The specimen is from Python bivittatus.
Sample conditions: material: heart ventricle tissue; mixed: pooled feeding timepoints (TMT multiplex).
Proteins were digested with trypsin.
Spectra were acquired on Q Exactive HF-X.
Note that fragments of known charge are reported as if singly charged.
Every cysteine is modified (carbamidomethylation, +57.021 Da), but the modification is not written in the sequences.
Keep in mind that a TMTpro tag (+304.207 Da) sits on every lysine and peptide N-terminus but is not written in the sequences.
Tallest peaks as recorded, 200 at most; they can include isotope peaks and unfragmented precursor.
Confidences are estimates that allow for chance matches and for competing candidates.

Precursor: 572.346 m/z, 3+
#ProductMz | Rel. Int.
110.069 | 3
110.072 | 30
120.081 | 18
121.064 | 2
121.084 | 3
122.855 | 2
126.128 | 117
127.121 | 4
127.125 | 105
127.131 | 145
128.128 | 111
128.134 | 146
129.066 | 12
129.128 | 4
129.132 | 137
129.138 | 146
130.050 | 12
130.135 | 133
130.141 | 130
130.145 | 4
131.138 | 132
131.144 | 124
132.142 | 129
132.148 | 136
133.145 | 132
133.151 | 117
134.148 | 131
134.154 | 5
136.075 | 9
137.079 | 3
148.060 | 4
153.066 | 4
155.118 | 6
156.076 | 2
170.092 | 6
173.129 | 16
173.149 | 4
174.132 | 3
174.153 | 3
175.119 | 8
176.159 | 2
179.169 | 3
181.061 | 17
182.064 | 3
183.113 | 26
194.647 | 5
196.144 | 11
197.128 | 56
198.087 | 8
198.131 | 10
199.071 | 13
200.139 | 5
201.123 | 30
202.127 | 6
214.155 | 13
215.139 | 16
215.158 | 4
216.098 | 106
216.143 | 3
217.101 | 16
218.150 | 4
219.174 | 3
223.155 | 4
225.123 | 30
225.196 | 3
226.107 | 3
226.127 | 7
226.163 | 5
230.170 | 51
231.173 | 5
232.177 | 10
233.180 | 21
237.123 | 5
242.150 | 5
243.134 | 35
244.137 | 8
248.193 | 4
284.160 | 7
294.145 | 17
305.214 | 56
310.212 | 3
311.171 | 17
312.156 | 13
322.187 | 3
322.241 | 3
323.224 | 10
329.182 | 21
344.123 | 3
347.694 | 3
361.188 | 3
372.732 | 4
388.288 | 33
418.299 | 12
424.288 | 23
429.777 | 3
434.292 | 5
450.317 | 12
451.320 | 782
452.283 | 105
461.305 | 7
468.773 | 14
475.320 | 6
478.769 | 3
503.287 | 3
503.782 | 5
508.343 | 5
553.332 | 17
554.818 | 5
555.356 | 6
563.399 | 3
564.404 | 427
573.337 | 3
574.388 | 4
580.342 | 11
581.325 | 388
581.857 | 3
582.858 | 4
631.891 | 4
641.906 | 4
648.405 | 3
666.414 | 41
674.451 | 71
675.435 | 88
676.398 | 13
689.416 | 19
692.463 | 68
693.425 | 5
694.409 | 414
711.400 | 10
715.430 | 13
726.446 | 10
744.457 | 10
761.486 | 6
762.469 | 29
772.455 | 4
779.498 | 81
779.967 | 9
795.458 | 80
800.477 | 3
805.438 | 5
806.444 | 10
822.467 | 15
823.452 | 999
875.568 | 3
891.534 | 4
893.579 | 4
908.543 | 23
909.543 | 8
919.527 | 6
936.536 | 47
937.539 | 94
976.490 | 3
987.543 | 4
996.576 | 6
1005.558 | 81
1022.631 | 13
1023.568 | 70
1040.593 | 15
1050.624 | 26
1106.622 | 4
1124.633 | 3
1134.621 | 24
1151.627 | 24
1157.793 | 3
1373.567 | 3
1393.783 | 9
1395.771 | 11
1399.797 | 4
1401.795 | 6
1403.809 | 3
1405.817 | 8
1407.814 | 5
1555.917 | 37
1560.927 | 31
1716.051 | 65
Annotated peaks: 451.320 (y(1) +K), 226.163 (y(1) 2+), 564.404 (y(2) +I), 692.463 (y(3) +Q), 779.498 (y(4) +S), 452.283 (b(1) +F), 581.325 (b(2) +Q[Deamidated]), 694.409 (b(3) +L), 823.452 (b(4) +E), 936.536 (b(5) +L), 1023.568 (b(6) +S), 1151.627 (b(7) +Q), 434.292 (y(1)-NH3), 674.451 (y(3)-H2O), 675.435 (y(3)-NH3), 761.486 (y(4)-H2O), 762.469 (y(4)-NH3), 676.398 (b(3)-H2O), 805.438 (b(4)-H2O), 1005.558 (b(6)-H2O), 424.288 (a(1)), 553.332 (a(2)), 666.414 (a(3)), 795.458 (a(4)), 908.543 (a(5)), 173.129 (LS-CO internal), 183.113 (LS-H2O internal), 198.087 (SQ-H2O internal), 201.123 (LS internal), 214.155 (QI-CO internal), 215.139 (Q[Deamidated]L-CO internal), 216.098 (SQ internal), 242.150 (QI internal), 243.134 (Q[Deamidated]L internal), 311.171 (LSQ-H2O internal), 329.182 (LSQ internal), 120.081 (immonium F), 305.214 (intact tag), 126.128 (reporter), 127.121 (reporter), 127.125 (reporter), 127.131 (reporter), 128.128 (reporter), 128.134 (reporter), 129.128 (reporter), 129.132 (reporter), 129.138 (reporter), 130.135 (reporter), 130.141 (reporter), 130.145 (reporter), 131.138 (reporter), 131.144 (reporter), 132.142 (reporter), 132.148 (reporter), 133.145 (reporter), 133.151 (reporter), 134.148 (reporter), 134.154 (reporter), 121.084 (immonium F M+1), 174.132 (LS-CO internal M+1), 202.127 (LS internal M+1), 215.158 (QI-CO internal M+1), 216.143 (Q[Deamidated]L-CO internal M+1), 217.101 (SQ internal M+1), 244.137 (Q[Deamidated]L internal M+1), 909.543 (a(5) M+1)
Proposed peptides:
1) FQ[Deamidated]LELSQIK, probability 99%
Modified residues: deamidation on Q2; Formula: C67[13C]14H133N13[15N]4O22; Explained intensity: 85%; Bond coverage: 8 of 8; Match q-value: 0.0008